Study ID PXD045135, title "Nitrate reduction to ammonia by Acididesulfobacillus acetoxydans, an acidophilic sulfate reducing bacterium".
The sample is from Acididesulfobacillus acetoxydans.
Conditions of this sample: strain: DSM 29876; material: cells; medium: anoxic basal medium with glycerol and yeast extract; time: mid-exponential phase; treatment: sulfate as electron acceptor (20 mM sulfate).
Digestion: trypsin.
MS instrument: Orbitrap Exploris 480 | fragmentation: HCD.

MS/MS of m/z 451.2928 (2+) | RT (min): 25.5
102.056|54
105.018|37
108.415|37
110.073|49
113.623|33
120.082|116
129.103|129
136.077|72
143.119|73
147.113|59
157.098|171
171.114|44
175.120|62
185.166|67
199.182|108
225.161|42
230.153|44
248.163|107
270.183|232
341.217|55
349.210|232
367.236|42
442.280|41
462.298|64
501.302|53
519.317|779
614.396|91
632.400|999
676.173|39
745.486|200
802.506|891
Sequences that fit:
1. VGILGLTTK, 99%
Modified residues: none | Explained intensity: 84% | Backbone bonds with an ion: 8 of 8 | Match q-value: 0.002 | Taxon: Acididesulfobacillus acetoxydans | Order taken from the database: none
Annotation:
632.40,y6+
802.51,y8+
519.32,y5+
270.18,b3+
349.21,y3+
745.49,y7+
157.10,b2+
129.10,a2+
248.16,y2+
614.40,y6-H2O+
143.12,internal-GI-CO
462.30,y4+
147.11,y1+
341.22,internal-GILG
501.30,y5-H2O+
230.15,y2-H2O+
171.11,internal-GI